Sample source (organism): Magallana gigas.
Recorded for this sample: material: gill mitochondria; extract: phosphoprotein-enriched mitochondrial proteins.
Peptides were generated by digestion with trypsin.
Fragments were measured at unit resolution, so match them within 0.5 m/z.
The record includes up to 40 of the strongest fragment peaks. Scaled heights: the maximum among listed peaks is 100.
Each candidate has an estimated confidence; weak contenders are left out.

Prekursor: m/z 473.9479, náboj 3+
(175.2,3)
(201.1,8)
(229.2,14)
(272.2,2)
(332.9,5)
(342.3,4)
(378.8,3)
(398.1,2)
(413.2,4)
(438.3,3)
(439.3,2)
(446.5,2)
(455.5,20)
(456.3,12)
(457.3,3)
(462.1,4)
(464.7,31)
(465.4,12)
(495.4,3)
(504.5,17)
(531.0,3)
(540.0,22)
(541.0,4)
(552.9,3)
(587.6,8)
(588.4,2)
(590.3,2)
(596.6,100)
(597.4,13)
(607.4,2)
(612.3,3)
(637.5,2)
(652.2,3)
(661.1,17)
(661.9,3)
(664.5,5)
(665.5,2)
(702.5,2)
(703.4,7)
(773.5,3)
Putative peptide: VELAGASKPAIVHK
Confidence: very strong, 99%
Modified residues: none
Elemental formula: C64H110N18O18
Theoretical neutral mass: 1418.8245 Da
Precursor mass error: -1.9 ppm
Share of listed intensity explained: 56%
Cleavages seen: 6 of 13
Observed mass: 1418.822 Da
Annotation:
m/z 201.1: a2
m/z 229.2: b2
m/z 332.9: y6²⁺
m/z 342.3: b3
m/z 378.8: b8²⁺
m/z 413.2: b4
m/z 504.5: y10²⁺
m/z 540.0: y11²⁺
m/z 596.6: y12²⁺
m/z 637.5: b13²⁺
m/z 661.1: y13²⁺
m/z 664.5: y6
m/z 665.5: y6 iso1